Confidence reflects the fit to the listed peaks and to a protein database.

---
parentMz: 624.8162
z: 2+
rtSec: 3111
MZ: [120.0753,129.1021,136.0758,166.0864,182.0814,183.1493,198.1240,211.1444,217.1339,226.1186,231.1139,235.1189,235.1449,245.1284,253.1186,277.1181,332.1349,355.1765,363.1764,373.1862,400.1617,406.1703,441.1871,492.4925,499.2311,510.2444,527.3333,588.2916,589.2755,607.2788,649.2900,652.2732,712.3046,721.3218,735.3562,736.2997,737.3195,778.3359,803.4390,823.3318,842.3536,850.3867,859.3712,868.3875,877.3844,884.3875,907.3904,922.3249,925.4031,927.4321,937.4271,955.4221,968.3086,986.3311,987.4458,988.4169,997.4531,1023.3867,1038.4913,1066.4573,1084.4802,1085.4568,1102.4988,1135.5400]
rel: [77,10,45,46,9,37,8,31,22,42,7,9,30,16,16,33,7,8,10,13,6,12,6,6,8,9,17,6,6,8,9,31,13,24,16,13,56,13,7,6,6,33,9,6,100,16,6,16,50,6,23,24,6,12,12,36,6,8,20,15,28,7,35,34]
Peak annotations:
- 182.0814: y1
- 406.1703: y3
- 649.2900: y6
- 778.3359: y7
- 925.4031: y8
- 1038.4913: y9
- 1135.5400: y10
- 211.1444: b2
- 907.3904: y8-H2O
- 183.1493: a2
- 136.0758: Imm-Y
Hits:
1. IPIFESGVHSY, probability 90%
Formula: C59H85N13O17 | Monoisotopic mass: 1247.6186 Da | Error: -0.6 ppm | Matched intensity: 21% | Taxon: Homo sapiens | Observed mass: 1247.618 Da
Probable co-eluting peptide: FPQPQHFDSF, charge 2, m/z 625.29; its peaks: y1 166.0864, b2 245.1284, y2 253.1186, b3 373.1862, y5 652.2732, b6 735.3562, y7 877.3844, b8 997.4531, b9 1084.4802, y9 1102.4988

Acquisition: Sample: Homo sapiens. Experimental condition: strain: C1R.B*35:01; material: B-lymphoblastoid cells; genotype: transfected with HLA-B*35:01; treatment: uninfected; extract: HLA class I peptides immunopurified with W6/32 antibody; fraction: pool 2. The experiment did not involve protease digestion of the sample. Run on Q Exactive.